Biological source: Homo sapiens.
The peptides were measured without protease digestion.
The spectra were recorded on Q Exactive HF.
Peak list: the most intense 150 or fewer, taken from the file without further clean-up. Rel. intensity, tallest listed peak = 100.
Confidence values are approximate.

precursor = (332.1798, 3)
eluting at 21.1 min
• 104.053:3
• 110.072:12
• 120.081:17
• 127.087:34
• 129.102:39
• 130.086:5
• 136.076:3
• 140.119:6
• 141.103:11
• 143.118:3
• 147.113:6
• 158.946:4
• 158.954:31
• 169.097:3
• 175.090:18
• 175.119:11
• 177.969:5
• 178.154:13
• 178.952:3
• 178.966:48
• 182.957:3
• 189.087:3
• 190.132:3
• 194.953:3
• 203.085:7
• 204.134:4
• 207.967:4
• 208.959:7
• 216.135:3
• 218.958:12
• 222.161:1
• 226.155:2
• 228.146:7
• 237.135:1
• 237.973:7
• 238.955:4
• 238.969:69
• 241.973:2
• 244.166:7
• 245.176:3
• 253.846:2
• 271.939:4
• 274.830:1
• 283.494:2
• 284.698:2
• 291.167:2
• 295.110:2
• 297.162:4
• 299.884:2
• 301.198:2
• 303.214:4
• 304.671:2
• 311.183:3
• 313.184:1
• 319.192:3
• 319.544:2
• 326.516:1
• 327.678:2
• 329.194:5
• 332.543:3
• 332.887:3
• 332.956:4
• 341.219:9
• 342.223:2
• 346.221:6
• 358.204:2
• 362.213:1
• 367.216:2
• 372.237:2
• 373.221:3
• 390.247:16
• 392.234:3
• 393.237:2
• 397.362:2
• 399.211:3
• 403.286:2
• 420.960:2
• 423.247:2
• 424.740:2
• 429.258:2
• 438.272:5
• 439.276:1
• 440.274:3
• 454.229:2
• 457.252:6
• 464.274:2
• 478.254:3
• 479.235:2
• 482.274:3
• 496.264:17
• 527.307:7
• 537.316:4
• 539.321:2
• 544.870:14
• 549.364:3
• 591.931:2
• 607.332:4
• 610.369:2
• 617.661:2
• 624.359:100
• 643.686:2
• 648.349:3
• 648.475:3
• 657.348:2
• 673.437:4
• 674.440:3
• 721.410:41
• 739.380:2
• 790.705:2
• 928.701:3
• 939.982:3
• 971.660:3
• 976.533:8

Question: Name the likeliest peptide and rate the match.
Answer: AMAPPSHRK
Chance of being right: 99%
Also possible: none in contention

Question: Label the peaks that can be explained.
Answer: y1 147.113, y2 303.214, y3 440.274, y4 527.307, y5 624.359, y6 721.410, b2 203.085, y1-H2O 129.102, y1-NH3 130.086, y3-NH3 423.247, y5-NH3 607.332, a2 175.090, internal PSHR 478.254, imm(M) 104.053, imm(H) 110.072